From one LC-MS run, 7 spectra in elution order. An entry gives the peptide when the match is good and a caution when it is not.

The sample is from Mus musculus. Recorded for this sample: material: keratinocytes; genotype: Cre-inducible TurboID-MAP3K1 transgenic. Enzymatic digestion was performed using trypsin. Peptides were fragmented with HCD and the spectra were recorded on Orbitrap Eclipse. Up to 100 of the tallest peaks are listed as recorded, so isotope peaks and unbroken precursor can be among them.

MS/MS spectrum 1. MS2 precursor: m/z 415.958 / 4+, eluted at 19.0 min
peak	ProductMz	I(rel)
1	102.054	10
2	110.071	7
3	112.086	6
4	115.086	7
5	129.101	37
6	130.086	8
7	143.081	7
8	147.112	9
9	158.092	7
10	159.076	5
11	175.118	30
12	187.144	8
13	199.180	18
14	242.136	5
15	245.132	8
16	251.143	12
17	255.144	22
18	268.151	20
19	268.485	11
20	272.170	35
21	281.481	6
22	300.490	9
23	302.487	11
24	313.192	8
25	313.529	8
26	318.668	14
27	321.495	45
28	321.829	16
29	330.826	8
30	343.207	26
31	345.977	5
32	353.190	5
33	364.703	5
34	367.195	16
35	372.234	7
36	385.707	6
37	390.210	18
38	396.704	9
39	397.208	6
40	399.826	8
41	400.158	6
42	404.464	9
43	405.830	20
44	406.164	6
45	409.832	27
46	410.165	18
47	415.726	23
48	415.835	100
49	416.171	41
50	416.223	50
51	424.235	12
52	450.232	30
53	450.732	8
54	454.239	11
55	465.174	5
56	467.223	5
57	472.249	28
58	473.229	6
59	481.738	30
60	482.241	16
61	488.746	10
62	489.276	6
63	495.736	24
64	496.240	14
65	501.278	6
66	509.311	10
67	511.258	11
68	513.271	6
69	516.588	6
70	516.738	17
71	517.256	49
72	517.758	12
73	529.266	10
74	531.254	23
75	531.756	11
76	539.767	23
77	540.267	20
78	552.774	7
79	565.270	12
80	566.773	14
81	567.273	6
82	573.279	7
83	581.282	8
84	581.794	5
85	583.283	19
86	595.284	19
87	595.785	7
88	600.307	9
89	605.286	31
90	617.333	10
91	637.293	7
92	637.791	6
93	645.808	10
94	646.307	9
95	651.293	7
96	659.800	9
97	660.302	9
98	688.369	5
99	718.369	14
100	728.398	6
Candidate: (cam)-REHRPPC(cam)AQEAPR (confidence 40%) or REH(cam)RPPC(cam)AQEAPR (confidence 20%) or RE(cam)HRPPC(cam)AQEAPR (confidence 10%)
The peaks do not settle the modification site.
Observed mass: 1659.803 Da
Identified fragments, assuming the first: 175.118 y1 +R | 272.170 y2 +P | 343.207 y3 +A | 472.249 y4 +E | 600.307 y5 +Q | 318.668 b4++ | 367.195 b5++ +P | 245.132 b5+++ | 495.736 b7++ +PC(cam) | 330.826 b7+++ | 531.254 b8++ +A | 595.284 b9++ +Q | 659.800 b10++ +E | 158.092 y1-NH3 | 255.144 y2-NH3 | 454.239 y4-H2O | 583.283 y5-NH3 | 651.293 b10-NH3++ | 102.054 imm(E) | 110.071 imm(H) | 112.086 imm(R-NH3) | 496.240 b7++ 13C | 531.756 b8++ 13C | 595.785 b9++ 13C | 660.302 b10++ 13C

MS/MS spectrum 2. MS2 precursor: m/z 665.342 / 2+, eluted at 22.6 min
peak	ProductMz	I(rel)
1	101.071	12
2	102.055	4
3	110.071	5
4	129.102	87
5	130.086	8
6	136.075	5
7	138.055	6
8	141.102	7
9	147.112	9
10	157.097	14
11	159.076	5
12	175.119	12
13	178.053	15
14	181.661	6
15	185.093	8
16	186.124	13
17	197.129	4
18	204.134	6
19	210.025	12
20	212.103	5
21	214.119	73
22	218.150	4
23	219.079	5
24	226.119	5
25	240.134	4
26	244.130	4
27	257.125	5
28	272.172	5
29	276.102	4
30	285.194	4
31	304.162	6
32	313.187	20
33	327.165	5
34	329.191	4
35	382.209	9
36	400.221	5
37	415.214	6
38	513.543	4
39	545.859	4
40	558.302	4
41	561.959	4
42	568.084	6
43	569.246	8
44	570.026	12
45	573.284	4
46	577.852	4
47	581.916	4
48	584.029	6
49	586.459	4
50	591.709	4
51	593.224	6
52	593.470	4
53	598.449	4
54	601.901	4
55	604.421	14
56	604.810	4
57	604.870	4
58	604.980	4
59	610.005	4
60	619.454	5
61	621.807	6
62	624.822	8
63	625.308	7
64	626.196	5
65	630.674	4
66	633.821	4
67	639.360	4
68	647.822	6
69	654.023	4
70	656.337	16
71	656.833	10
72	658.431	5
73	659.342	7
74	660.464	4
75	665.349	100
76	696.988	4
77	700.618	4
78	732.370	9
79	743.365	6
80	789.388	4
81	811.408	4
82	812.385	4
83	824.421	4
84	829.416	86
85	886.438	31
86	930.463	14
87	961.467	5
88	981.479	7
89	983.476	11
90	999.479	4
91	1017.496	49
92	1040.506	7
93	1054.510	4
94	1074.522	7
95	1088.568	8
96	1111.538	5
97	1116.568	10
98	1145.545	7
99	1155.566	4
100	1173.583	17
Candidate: (cam)-VGVSTPSSGAASPR (confidence 85%)
Elemental formula: C54H92N18O21 | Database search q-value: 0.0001 | Observed mass: 1328.669 Da
Identified fragments: 175.119 y1 +R | 272.172 y2 +P | 558.302 y6 | 732.370 y8 +SS | 415.214 y9++ +P | 930.463 y10 +T | 1017.496 y11 +S | 1116.568 y12 +V | 1173.583 y13 +G | 157.097 b1 +(cam)-V | 214.119 b2 +G | 313.187 b3 +V | 400.221 b4 +S | 829.416 b9 | 1155.566 b13 | 812.385 y9-NH3 | 999.479 y11-H2O | 382.209 b4-H2O | 1040.506 b12-H2O | 129.102 a1 | 186.124 a2 | 285.194 a3 | 656.337 prec-H2O++ | 159.076 int AS | 185.093 int PS | 226.119 int GVS-H2O | 244.130 int GVS | 327.165 int AASP | 656.833 prec-H2O++ 13C

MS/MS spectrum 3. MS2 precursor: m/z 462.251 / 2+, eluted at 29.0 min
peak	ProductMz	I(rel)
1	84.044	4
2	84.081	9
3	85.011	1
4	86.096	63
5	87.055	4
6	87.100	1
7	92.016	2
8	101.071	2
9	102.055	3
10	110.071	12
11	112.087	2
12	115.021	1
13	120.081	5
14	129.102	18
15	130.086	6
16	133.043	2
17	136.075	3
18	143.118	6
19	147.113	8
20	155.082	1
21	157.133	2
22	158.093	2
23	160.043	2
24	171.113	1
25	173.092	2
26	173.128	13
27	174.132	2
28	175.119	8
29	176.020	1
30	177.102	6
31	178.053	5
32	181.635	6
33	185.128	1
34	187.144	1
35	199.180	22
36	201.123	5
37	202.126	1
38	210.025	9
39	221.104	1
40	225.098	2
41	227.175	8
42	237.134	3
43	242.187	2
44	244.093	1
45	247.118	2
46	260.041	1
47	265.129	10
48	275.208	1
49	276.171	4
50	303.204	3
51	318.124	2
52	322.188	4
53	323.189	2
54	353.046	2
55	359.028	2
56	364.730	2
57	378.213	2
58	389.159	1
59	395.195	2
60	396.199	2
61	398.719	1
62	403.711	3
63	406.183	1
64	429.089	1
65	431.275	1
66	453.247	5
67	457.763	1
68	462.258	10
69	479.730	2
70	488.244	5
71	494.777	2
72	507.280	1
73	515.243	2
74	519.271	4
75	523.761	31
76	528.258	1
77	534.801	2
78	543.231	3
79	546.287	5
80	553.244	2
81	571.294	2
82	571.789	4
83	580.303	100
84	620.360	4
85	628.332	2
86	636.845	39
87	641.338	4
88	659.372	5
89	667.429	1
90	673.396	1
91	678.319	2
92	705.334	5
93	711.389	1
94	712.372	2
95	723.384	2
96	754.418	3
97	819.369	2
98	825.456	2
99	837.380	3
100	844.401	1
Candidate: (fo)-VHIGADGVK (confidence 70%)
Observed mass: 922.487 Da
Identified fragments: 147.113 y1 +K | 303.204 y3 +GV | 546.287 y6 +GAD | 659.372 y7 +I | 398.719 y8++ +H | 265.129 b2 +(fo)-VH | 378.213 b3 +I | 678.319 b7 | 129.102 y1-H2O | 130.086 y1-NH3 | 247.118 b2-H2O | 237.134 a2 | 453.247 prec-H2O++ | 244.093 int GAD | 84.081 imm(K-NH3) | 86.096 imm(L/I) | 110.071 imm(H) | 87.100 imm(L/I) 13C

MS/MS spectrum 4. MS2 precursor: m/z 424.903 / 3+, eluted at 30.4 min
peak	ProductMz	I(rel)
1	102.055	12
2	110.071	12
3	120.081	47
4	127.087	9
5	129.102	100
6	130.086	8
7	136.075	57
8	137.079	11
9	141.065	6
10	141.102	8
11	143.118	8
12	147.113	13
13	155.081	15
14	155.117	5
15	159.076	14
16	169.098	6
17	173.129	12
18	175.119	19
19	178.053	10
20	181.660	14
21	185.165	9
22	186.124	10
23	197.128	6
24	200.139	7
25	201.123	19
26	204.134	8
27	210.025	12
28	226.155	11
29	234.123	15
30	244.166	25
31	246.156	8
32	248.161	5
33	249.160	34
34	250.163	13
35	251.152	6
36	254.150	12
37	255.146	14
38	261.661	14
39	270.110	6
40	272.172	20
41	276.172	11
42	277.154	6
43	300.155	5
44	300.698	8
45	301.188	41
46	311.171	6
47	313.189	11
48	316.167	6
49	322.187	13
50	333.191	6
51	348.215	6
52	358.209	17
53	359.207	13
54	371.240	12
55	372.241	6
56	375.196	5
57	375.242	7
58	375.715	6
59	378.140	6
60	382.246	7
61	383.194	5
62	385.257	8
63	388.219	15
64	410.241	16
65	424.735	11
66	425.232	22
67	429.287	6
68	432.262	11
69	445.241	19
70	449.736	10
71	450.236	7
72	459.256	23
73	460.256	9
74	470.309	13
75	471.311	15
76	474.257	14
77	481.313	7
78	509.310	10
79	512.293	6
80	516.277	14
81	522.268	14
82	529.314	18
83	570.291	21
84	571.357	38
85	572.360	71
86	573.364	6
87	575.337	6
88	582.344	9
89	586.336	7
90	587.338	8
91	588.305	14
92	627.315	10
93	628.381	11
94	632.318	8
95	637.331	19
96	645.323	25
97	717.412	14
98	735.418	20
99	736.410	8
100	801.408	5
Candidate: FKVPGVE(cam)ASGPK (confidence 65%)
Observed mass: 1271.687 Da
Identified fragments: 147.113 y1 +K | 244.166 y2 +P | 301.188 y3 +G | 388.219 y4 +S | 459.256 y5 +A | 645.323 y6 +E(cam) | 801.408 y8 +GV | 449.736 y9++ +P | 276.172 b2 +FK | 375.242 b3 +V | 529.314 b5 +PG | 628.381 b6 +V | 129.102 y1-H2O | 130.086 y1-NH3 | 226.155 y2-H2O | 627.315 y6-H2O | 358.209 b3-NH3 | 512.293 b5-NH3 | 254.150 int VPG | 382.246 int KVPG | 120.081 imm(F) | 450.236 y9++ 13C | 460.256 y5 13C

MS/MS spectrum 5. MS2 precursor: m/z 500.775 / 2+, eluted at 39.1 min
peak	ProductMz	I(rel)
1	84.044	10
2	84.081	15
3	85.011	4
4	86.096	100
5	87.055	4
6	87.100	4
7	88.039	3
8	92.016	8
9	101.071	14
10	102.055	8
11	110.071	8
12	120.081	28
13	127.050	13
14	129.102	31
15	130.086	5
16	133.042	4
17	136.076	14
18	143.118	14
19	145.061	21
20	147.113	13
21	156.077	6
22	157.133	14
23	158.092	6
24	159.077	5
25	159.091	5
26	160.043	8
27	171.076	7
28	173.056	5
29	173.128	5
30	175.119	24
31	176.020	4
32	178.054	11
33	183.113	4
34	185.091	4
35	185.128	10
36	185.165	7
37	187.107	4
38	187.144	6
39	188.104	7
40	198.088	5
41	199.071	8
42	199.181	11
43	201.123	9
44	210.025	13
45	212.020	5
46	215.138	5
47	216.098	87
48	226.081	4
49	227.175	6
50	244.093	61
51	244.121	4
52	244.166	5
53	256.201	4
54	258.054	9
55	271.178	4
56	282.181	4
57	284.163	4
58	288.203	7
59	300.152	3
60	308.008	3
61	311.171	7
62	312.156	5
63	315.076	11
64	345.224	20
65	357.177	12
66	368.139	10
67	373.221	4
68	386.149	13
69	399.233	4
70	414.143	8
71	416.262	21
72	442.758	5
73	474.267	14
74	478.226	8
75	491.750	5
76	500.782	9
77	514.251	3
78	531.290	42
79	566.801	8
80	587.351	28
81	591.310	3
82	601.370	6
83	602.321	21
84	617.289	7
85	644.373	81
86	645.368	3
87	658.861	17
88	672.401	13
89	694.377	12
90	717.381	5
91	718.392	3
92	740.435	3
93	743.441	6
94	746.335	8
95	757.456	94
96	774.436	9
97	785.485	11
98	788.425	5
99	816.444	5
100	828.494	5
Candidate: (cam)-DALLDQIR (confidence 60%) or D(cam)ALLDQIR (confidence 30%)
The peaks do not settle the modification site.
Observed mass: 999.535 Da
Identified fragments, assuming the first: 175.119 y1 +R | 288.203 y2 +I | 416.262 y3 +Q | 531.290 y4 +D | 644.373 y5 +L | 757.456 y6 +L | 828.494 y7 +A | 173.056 b1 +(cam)-D | 244.093 b2 +A | 357.177 b3 +L | 158.092 y1-NH3 | 271.178 y2-NH3 | 399.233 y3-NH3 | 740.435 y6-NH3 | 226.081 b2-H2O | 145.061 a1 | 216.098 a2 | 157.133 int AL-CO | 185.128 int AL | 199.181 int LL-CO | 227.175 int LL | 84.044 imm(Q-NH3) | 86.096 imm(L/I) | 88.039 imm(D) | 101.071 imm(Q) | 87.100 imm(L/I) 13C

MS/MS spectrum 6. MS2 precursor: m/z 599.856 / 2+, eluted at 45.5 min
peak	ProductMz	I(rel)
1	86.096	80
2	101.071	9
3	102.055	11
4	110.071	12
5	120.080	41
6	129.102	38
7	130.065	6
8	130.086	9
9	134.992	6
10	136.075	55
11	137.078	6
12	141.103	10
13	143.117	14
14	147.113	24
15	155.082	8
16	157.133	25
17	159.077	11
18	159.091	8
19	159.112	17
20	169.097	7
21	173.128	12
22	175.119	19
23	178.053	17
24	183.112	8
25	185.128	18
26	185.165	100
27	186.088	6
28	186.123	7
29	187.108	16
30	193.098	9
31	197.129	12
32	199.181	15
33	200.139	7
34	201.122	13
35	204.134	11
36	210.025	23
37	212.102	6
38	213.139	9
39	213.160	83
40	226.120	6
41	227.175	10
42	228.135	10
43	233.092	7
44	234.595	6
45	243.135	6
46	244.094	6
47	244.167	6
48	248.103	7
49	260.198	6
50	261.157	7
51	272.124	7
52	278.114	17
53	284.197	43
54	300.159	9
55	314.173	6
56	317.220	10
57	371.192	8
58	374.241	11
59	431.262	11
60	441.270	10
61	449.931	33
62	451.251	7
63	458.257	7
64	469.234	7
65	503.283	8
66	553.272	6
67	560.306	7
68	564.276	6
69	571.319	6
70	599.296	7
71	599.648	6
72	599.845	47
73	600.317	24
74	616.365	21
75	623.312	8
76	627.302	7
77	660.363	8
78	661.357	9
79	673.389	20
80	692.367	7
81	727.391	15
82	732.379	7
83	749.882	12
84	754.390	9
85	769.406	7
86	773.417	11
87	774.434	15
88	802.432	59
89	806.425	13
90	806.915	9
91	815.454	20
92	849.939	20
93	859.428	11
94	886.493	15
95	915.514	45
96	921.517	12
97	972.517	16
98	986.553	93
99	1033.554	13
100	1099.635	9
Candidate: VLAIE(cam)LENLK (confidence 35%) or VLAIELE(cam)NLK (confidence 35%)
The peaks do not settle the modification site.
Observed mass: 1197.697 Da
Identified fragments, assuming the first: 147.113 y1 +K | 260.198 y2 +L | 374.241 y3 +N | 503.283 y4 +E | 616.365 y5 +L | 802.432 y6 +E(cam) | 915.514 y7 +I | 458.257 y7++ | 986.553 y8 +A | 1099.635 y9 +L | 213.160 b2 +VL | 284.197 b3 +A | 129.102 y1-H2O | 130.086 y1-NH3 | 185.165 a2 | 371.192 int AIE(cam) | 86.096 imm(L/I) | 102.055 imm(E)

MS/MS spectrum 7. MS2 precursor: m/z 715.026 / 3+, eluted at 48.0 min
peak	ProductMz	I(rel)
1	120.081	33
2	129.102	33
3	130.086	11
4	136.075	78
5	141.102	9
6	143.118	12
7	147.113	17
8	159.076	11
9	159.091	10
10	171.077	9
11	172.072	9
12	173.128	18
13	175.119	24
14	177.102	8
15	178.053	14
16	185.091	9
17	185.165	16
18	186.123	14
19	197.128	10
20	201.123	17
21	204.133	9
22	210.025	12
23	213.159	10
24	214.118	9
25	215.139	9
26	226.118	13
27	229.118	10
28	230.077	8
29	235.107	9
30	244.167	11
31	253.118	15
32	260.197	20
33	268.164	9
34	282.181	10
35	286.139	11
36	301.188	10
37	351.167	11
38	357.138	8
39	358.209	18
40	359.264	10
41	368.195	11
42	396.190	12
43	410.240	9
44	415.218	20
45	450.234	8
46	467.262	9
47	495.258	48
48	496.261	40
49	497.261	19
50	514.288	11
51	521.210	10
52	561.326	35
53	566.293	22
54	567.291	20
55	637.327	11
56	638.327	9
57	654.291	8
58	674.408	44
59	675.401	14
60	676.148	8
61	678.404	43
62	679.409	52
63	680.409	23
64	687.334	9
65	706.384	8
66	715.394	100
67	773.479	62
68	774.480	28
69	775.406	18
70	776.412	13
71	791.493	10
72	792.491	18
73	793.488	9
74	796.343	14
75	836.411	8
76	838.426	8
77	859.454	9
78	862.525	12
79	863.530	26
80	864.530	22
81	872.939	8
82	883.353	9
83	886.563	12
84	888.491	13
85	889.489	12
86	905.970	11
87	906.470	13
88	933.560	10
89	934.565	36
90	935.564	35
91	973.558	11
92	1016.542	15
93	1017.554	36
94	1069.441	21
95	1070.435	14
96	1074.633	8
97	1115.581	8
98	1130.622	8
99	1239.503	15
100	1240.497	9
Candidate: DNPH(cam)FQSGETSIVISDVLK (confidence 65%)
Observed mass: 2142.056 Da
Identified fragments: 147.113 y1 +K | 260.197 y2 +L | 359.264 y3 +V | 561.326 y5 +SD | 674.408 y6 +I | 773.479 y7 +V | 886.563 y8 +I | 1074.633 y10 +TS | 230.077 b2 +DN | 521.210 b4 +PH(cam) | 796.343 b6 +FQ | 883.353 b7 +S | 1069.441 b9 +GE | 129.102 y1-H2O | 130.086 y1-NH3 | 1239.503 b11-H2O | 415.218 int VISD | 120.081 imm(F) | 774.480 y7 13C | 1070.435 b9 13C | 1240.497 b11-H2O 13C